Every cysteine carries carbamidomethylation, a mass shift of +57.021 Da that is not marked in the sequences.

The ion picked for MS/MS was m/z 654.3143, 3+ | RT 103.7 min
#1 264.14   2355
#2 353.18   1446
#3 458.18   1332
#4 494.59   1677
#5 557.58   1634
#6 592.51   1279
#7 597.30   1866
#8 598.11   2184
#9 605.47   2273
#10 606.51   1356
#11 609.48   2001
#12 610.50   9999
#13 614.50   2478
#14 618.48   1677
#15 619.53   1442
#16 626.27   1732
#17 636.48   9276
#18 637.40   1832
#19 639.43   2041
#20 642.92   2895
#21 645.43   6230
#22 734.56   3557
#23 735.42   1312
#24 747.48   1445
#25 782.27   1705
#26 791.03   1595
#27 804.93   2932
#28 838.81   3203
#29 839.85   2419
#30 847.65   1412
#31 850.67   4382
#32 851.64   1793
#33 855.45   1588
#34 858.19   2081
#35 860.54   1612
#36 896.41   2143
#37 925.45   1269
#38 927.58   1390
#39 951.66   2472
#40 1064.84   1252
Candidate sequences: {"NPAYEIGDIYEEDVTPK[Label:13C(6)15N(2)]": "about even"}
Precursor neutral mass: 1959.921 Da
Peak identities: 353.18 = y(3); 494.59 = y(8)^2; 860.54 = b(8); 804.93 = b(14)^2; 855.45 = b(15)^2

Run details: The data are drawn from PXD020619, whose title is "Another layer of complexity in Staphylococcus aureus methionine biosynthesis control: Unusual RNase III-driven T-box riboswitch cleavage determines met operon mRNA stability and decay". The material is from Staphylococcus aureus subsp. aureus str. Newman. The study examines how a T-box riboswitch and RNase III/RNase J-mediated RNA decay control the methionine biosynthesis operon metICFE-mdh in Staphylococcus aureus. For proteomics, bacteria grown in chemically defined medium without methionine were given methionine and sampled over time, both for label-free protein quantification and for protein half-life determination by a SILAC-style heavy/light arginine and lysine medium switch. The proteins underwent trypsin digestion. The spectra were recorded with CID fragmentation. Fragment masses are of low resolution, good to about 0.5 m/z.